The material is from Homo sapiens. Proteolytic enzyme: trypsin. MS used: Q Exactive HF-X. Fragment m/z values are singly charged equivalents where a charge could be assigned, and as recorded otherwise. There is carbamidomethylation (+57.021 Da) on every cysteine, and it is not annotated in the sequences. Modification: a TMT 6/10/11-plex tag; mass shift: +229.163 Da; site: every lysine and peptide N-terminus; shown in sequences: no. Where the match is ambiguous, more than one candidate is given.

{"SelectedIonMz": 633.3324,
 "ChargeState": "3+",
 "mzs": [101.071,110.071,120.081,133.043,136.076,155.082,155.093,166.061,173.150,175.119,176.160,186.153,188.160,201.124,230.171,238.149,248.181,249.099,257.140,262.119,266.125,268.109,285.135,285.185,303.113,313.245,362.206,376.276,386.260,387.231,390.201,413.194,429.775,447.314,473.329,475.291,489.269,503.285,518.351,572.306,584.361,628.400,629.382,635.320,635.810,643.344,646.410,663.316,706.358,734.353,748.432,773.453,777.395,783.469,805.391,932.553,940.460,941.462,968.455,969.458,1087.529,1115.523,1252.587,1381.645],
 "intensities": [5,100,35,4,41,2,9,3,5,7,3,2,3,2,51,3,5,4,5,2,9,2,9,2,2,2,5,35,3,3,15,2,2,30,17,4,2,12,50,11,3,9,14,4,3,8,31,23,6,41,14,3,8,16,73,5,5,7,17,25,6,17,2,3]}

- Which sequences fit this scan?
  CICAAYFHQAAK
Match probability: 99%
Competing matches: -

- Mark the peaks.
  110.071 [Imm-H]; 805.391 [b5]; 230.171 [whole tag]; 518.351 [y3]; 734.353 [b4]; 136.076 [Imm-Y]; 376.276 [y1]; 120.081 [Imm-F]; 646.410 [y4]; 447.314 [y2]; 663.316 [b3]; 1115.523 [b7]; 968.455 [b6]; 783.469 [y5]; 390.201 [b1]; 629.382 [y4-NH3]; 503.285 [b2]; 285.135 [internal FH]; 266.125 [internal HQ]; 628.400 [y4-H2O]; 777.395 [a5]; 1087.529 [a7]; 706.358 [a4]; 101.071 [Imm-Q]; 362.206 [a1]; 257.140 [internal FH-CO]; 940.460 [a6]; 133.043 [Imm-C(cam)]; 635.320 [a3]; 475.291 [a2]; 1252.587 [b8]; 303.113 [internal CAA]; 413.194 [internal FHQ]

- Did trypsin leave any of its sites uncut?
  Count: 0.

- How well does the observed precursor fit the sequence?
  Theoretical m/z 633.3321; mass error +0.5 ppm.

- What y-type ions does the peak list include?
  y1, y2, y3, y4 and y5.

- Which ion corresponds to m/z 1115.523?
  Peak m/z 1115.523 -> b7: the first 7 residues (CICAAYF), charge 1+.